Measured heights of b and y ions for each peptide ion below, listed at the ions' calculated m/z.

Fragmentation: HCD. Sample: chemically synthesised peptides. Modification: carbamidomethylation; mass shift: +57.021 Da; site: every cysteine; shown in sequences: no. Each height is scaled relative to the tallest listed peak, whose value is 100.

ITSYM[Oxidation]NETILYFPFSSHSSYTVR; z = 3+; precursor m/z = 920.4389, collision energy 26
175.119 : 6 y1
215.139 : 19 b2
302.171 : 2 b3
375.235 : 2 y3
425.214 : 6 y7++
465.234 : 2 b4
512.246 : 6 y9++
585.781 : 2 y10++
612.270 : 5 b5
634.307 : 100 y11++
707.841 : 60 y12++
712.362 : 11 y6
726.313 : 1 b6
789.373 : 39 y13++
845.915 : 51 y14++
855.355 : 6 b7
902.457 : 31 y15++
936.453 : 12 y8
952.981 : 46 y16++
956.403 : 5 b8
1017.502 : 18 y17++
1023.485 : 11 y9
1024.477 : 2 b17++
1069.487 : 12 b9
1074.523 : 33 y18++
1148.041 : 29 y19++
1170.554 : 9 y10
1182.571 : 8 b10
1229.573 : 10 y20++
1267.607 : 84 y11
1273.089 : 23 y21++
1323.613 : 8 y22++
1345.634 : 5 b11
1414.675 : 25 y12
1577.738 : 14 y13
1690.822 : 6 y14

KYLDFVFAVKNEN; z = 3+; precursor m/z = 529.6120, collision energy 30
133.061 : 16 y1
292.166 : 2 b2
302.158 : 3 y5++
334.176 : 2 b5++
337.677 : 2 y6++
376.146 : 7 y3
405.250 : 6 b3
411.211 : 6 y7++
457.245 : 3 b7++
504.241 : 47 y4
520.277 : 29 b4
542.297 : 10 b9++
603.310 : 66 y5
606.345 : 4 b10++
667.345 : 100 b5
674.347 : 64 y6
766.413 : 80 b6
821.415 : 41 y7
913.482 : 18 b7
984.519 : 9 b8
1083.587 : 2 b9

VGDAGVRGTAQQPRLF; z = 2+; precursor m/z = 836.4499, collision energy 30
166.086 : 1 y1
272.124 : 3 b3
400.183 : 3 b5
499.251 : 2 b6
532.324 : 9 y4
655.352 : 3 b7
660.383 : 2 y5
665.373 : 2 y12++
697.368 : 12 b14++
700.891 : 100 y13++
753.910 : 5 b15++
758.405 : 2 y14++
788.441 : 2 y6
813.421 : 2 b9
859.478 : 3 y7
884.458 : 2 b10
1012.517 : 3 b11
1017.548 : 7 y9
1140.576 : 10 b12

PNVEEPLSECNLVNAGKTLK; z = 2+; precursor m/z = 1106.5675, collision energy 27
147.113 : 4 y1
212.103 : 42 b2
311.171 : 39 b3
361.245 : 12 y3
440.214 : 37 b4
546.361 : 14 y5
569.257 : 77 b5
617.398 : 9 y6
666.309 : 7 b6
731.441 : 25 y7
779.393 : 14 b7
822.443 : 29 y15++
830.509 : 10 y8
866.425 : 5 b8
886.964 : 5 y16++
943.594 : 5 y9
951.485 : 14 y17++
995.468 : 7 b9
1001.020 : 16 y18++
1058.041 : 4 y19++
1217.667 : 18 y11
1346.710 : 18 y12
1382.626 : 10 b12
1433.742 : 30 y13
1546.826 : 5 y14
1643.879 : 100 y15
1772.921 : 18 y16
1901.964 : 11 y17

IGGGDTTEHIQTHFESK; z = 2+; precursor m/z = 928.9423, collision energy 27
234.145 : 40 y2
363.187 : 40 y3
510.256 : 40 y4
647.315 : 40 y5
729.355 : 40 y12++
747.852 : 20 b14++
748.362 : 60 y6
812.374 : 100 b15++
843.890 : 40 y15++
855.890 : 40 b16++
868.380 : 60 b9
872.400 : 60 y16++
876.421 : 40 y7
981.464 : 20 b10
989.505 : 40 y8
1109.522 : 40 b11
1126.564 : 60 y9